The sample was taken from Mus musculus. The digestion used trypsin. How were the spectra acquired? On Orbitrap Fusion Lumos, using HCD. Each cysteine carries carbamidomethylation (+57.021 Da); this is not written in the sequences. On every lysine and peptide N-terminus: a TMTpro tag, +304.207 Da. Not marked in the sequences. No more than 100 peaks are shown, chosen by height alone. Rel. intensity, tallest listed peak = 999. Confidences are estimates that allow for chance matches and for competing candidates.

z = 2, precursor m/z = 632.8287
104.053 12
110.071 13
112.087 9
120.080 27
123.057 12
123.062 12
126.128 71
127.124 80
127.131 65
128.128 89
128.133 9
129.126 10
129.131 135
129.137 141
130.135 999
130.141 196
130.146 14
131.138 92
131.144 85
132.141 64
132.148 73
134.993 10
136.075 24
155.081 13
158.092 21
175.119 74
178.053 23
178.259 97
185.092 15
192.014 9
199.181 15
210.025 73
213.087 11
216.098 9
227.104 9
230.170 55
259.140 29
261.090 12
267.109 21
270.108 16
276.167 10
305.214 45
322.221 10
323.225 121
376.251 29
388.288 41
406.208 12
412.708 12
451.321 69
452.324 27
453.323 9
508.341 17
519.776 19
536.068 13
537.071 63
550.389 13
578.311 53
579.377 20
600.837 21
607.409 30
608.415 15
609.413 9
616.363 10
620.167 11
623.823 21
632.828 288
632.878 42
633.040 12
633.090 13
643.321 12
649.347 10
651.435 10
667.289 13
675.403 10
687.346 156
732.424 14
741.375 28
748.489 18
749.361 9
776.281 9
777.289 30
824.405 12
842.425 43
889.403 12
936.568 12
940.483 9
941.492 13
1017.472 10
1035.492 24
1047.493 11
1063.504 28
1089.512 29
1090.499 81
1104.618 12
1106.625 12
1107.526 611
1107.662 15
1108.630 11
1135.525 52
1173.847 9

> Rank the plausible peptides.
ASDYTFTR (firm)

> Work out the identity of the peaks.
y1 175.12
y2 276.17
y5 687.35
y7 889.40
b1 376.25
b3 578.31
b4 741.38
b5 842.43
y1-17 158.09
y2-17 259.14
y3-17 406.21
b5-18 824.41
prec-18^2+ 623.82
prec^2+ 632.83
imm. R-17 112.09
imm. F 120.08
imm. Y 136.08
tag ion 305.21
reporter ion 126.13
reporter ion 127.12
reporter ion 127.13
reporter ion 128.13
reporter ion 128.13
reporter ion 129.13
reporter ion 129.13
reporter ion 129.14
reporter ion 130.14
reporter ion 130.14
reporter ion 130.15
reporter ion 131.14
reporter ion 131.14
reporter ion 132.14
reporter ion 132.15

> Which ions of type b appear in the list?
b1, b3, b4 and b5.